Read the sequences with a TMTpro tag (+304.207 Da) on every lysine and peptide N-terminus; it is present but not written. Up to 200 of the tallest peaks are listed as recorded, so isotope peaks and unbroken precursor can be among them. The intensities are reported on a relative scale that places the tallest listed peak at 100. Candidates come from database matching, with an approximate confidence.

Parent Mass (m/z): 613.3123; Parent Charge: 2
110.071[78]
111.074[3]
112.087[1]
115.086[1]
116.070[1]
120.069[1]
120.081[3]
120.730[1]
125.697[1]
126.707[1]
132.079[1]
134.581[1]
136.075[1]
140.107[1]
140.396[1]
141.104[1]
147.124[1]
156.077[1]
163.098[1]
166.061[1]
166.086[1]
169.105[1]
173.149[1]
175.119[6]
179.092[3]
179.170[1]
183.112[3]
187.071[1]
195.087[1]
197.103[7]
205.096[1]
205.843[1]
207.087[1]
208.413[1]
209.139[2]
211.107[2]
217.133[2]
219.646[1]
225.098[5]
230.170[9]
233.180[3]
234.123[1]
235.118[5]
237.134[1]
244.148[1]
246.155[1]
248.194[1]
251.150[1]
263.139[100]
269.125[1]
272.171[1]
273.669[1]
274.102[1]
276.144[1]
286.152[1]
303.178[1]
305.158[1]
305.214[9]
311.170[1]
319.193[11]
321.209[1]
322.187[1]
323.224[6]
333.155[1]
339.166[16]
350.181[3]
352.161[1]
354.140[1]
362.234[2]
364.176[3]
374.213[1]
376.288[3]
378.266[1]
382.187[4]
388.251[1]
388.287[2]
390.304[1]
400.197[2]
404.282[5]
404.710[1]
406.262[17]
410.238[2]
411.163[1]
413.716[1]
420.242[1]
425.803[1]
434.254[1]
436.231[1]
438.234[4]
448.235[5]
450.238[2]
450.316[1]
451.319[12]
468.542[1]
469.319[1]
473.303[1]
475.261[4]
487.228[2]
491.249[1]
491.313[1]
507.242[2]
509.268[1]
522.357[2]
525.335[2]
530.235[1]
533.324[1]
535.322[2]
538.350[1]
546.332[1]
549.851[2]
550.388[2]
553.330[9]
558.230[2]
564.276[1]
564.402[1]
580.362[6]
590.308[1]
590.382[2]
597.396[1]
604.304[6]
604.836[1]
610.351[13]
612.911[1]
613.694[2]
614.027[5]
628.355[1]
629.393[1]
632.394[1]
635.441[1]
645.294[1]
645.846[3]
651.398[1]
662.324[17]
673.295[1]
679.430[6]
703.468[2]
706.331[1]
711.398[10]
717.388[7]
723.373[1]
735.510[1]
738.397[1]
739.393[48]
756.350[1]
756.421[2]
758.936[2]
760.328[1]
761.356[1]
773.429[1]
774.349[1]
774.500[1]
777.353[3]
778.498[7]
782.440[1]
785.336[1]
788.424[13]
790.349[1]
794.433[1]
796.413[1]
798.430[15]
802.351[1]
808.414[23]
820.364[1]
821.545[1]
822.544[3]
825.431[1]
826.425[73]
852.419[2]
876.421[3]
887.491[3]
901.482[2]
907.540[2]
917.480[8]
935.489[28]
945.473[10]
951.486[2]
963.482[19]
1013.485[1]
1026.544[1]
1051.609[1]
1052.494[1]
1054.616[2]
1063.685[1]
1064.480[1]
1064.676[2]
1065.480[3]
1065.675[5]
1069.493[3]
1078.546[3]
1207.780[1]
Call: TFGESHPF
Match confidence: 0.99
Modifications: only the fixed ones
Matched intensity: 61%
Backbone bonds with an ion: 7 of 7
Protein: Leukotriene A-4 hydrolase (Lta4h, P24527)
Position in protein: 356-363
Organism: Mus musculus
Neutral mass: 1224.610 Da
Termini: one end was not made by the enzyme
Residues the ladder does not order: none
Annotated peaks: 110.07 = immonium H, 111.07 = immonium H 13C, 120.08 = immonium F, 166.09 = y1, 187.07 = internal GE, 197.10 = internal SH-28, 205.10 = internal FG, 207.09 = internal SH-18, 225.10 = internal SH, 235.12 = internal HP, 263.14 = y2, 274.10 = internal GES, 305.21 = whole tag, 354.14 = internal ESH, 378.27 = a1, 382.19 = y3-18, 400.20 = y3, 406.26 = b1, 411.16 = internal GESH, 487.23 = y4, 525.34 = a2, 535.32 = b2-18, 553.33 = b2, 604.30 = precursor-18(2+), 610.35 = b3, 673.30 = y6, 711.40 = a4, 739.39 = b4, 798.43 = a5, 802.35 = y7-18, 808.41 = b5-18, 820.36 = y7, 826.43 = b5, 935.49 = a6, 945.47 = b6-18, 963.48 = b6

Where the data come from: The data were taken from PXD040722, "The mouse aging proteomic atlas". The sample under study is from Mus musculus. Sample details: strain: C57BL/6J; genotype: wild type; mixed in run: ages 6, 15, 24 and 30 months. The digesting enzyme was trypsin. MS/MS acquired on Orbitrap Fusion Lumos.